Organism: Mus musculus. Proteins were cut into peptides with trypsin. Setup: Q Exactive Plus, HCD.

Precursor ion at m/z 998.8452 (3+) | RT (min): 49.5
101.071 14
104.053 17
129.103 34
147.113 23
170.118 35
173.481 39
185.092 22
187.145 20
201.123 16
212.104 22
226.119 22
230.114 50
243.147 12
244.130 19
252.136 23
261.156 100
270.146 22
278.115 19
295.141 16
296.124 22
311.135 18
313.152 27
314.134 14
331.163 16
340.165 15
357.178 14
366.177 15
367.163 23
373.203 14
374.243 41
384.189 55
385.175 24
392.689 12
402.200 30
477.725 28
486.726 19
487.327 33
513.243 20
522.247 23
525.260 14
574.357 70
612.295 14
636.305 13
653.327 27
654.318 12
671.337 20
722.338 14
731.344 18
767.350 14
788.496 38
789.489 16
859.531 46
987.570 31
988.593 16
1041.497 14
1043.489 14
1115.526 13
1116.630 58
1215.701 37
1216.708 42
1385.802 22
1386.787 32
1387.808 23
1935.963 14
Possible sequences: {"QTTAPATMSTAASGTTMGLVEQAK(hib)SLLNK": 0.90}
Mods: hydroxyisobutyrylation on K24; Formula: C125H216N34O46S2; Explained intensity: 61%; Bond coverage: 14 of 28; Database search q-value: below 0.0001; Organism: Mus musculus
Peak assignments:
ion	m/z
y2	261.156
y5	574.357
y9	1116.630
b4-H2O	384.189
b2	230.114
y7	859.531
y10 isotope	1216.708
y3	374.243
y6	788.496
y10	1215.701
y1-H2O	129.103
y4	487.327
b4	402.200
b3-H2O	313.152
b7-H2O	653.327
b4-NH3	385.175
y1	147.113
internal TAP-H2O	252.136
y12	1385.802
internal TAP	270.146
b2-H2O	212.104
b7	671.337
y2-NH3	244.130
imm(M)	104.053
b3	331.163
internal SL	201.123
b3-NH3	314.134
b11-H2O	1043.489
internal VEQ	357.178
a1	101.071
y2-H2O	243.147
b7-NH3	654.318